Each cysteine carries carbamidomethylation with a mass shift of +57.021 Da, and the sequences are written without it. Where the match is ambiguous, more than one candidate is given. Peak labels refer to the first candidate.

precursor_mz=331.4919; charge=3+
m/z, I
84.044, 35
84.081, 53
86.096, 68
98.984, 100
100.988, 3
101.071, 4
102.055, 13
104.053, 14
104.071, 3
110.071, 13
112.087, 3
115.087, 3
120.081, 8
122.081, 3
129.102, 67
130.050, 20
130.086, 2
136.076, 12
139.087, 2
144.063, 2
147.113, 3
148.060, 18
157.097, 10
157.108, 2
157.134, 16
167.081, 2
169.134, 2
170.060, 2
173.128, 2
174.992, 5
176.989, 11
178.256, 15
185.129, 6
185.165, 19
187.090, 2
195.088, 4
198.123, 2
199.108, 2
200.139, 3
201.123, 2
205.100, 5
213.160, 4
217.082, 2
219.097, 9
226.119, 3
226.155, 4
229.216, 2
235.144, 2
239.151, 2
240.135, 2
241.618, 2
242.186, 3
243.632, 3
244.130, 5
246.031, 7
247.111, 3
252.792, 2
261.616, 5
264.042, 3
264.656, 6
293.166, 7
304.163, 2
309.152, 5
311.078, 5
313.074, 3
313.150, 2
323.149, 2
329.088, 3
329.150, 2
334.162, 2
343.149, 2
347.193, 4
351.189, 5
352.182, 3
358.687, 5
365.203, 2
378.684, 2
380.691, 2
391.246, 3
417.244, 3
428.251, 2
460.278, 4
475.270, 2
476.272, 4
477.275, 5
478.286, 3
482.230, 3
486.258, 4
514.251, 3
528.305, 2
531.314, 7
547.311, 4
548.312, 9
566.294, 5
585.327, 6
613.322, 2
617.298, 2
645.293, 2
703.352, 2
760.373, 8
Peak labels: E-18 immonium (84.04); y_1-18 (130.05); y_1 (148.06); M immonium (104.05); H immonium (110.07); E immonium (102.06); Y immonium (136.08); y_6 (760.37); a_2 (205.10); y_4 (566.29); R-17 immonium (112.09); y_5^2 (352.18); y_5 (703.35); y_6^2 (380.69)
Rank 1: TMGHRYVE [0.90]
Chemical formula: C42H65N13O13S
Calculated monoisotopic mass: 991.4546 Da
Error: -0.7 ppm
Explained intensity: 20%
Bonds covered: 4 of 7
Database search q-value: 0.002
Neutral mass: 991.454 Da

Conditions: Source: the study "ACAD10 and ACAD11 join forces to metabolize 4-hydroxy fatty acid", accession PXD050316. Source species: Homo sapiens. HA/SBP-tagged ACAD10 affinity-purified from HepG2 lysate with anti-HA or streptavidin beads; S-Trap digestion with trypsin/LysC; nano-LC reversed-phase C18 gradient; Orbitrap Fusion Lumos DDA with HCD, Orbitrap MS1/MS2; Proteome Discoverer Sequest search. Tandem mass spectra were obtained on Orbitrap Fusion Lumos by means of HCD fragmentation.